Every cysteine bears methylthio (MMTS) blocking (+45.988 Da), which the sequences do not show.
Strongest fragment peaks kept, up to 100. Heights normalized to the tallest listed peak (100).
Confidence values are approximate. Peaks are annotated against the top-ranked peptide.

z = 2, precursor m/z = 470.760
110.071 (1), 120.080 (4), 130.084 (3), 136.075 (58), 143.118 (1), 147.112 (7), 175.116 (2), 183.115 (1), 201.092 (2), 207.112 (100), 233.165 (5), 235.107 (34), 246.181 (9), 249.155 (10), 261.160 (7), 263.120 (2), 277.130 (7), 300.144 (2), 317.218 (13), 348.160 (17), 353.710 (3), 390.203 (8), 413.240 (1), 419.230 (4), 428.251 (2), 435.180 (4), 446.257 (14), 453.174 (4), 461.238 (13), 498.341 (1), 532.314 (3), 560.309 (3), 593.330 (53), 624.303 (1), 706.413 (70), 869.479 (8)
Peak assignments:
120.080	Imm-F
130.084	y1-NH3
136.075	Imm-Y
147.112	y1
207.112	a2
233.165	int IF-CO
235.107	b2
246.181	y2
261.160	int IF
317.218	y3
353.710	y6(2+)
390.203	int IFE
428.251	y4-H2O
446.257	y4
461.238	int IFEA
593.330	y5
624.303	b5
706.413	y6
869.479	y7
Best hit: AYIFEAVK
Estimated probability: 0.99
PTMs: none
Elemental formula: C46H69N9O12
Backbone bonds with an ion: 7 of 7
Protein match: Superoxide dismutase [Cu-Zn] (HPBE_LOCUS20394, A0A183GDQ7)
Residues the ladder does not order: none

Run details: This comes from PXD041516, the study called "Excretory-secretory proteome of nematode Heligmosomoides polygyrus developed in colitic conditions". Organism: Heligmosomoides polygyrus bakeri. The sample was digested using trypsin. The peptides were measured on LTQ Orbitrap Elite.